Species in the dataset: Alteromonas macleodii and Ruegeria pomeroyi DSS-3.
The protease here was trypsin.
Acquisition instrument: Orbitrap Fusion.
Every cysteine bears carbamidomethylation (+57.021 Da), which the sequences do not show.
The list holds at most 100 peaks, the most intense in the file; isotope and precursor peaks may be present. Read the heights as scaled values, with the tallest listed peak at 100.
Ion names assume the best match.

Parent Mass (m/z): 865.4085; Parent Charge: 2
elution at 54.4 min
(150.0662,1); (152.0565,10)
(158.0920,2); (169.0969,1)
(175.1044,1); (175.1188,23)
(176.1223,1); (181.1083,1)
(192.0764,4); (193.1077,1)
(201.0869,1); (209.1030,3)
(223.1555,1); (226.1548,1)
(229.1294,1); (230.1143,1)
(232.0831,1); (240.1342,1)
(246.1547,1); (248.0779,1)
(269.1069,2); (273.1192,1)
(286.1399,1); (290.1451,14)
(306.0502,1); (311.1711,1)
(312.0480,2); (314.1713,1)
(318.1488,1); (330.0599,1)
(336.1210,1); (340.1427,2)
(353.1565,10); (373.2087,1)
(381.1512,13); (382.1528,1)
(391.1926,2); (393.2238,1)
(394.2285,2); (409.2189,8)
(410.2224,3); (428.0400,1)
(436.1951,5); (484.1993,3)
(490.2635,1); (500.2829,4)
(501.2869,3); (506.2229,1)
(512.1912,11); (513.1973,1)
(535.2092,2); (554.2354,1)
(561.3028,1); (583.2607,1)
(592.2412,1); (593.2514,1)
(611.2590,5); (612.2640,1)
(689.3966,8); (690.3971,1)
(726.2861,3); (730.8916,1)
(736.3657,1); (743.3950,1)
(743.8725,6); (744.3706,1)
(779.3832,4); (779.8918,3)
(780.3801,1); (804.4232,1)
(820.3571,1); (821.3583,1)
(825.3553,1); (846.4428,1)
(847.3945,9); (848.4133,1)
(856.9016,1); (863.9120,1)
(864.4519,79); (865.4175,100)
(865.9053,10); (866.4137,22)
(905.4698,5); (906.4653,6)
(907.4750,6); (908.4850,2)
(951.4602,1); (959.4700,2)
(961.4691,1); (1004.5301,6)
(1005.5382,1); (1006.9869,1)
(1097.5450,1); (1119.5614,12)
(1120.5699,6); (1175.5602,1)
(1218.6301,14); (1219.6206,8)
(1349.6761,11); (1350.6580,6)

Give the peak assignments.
[(175.1188, "y1"), (290.1451, "y2"), (391.1926, "y3"), (490.2635, "y4"), (561.3028, "y5"), (689.3966, "y6"), (804.4232, "y7"), (905.4698, "y8"), (1004.5301, "y9"), (1119.5614, "y10"), (1218.6301, "y11"), (1349.6761, "y12"), (743.8725, "y13(2+)"), (779.3832, "y14(2+)"), (381.1512, "b4"), (512.1912, "b5"), (611.2590, "b6"), (726.2861, "b7"), (825.3553, "b8"), (158.0920, "y1-17"), (273.1192, "y2-17"), (593.2514, "b6-18"), (353.1565, "a4"), (484.1993, "a5"), (583.2607, "a6"), (856.9016, "precursor-17(2+)"), (181.1083, "int. AH-28"), (209.1030, "int. AH"), (269.1069, "int. HM"), (314.1713, "int. VDV"), (340.1427, "int. AHM"), (176.1223, "y1 13C"), (382.1528, "b4 13C"), (513.1973, "b5 13C"), (612.2640, "b6 13C"), (690.3971, "y6 13C"), (744.3706, "y13(2+) 13C"), (779.8918, "y14(2+) 13C"), (906.4653, "y8 13C"), (907.4750, "y8 13C2"), (908.4850, "y8 13C3"), (1005.5382, "y9 13C"), (1120.5699, "y10 13C")]

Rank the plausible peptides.
GDAHMVDVTDKAVTDR (prob. 0.99)

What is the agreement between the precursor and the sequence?
A theoretical m/z of 865.4123 puts the error at -4.4 ppm.

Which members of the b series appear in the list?
b4, b5, b6, b7 and b8.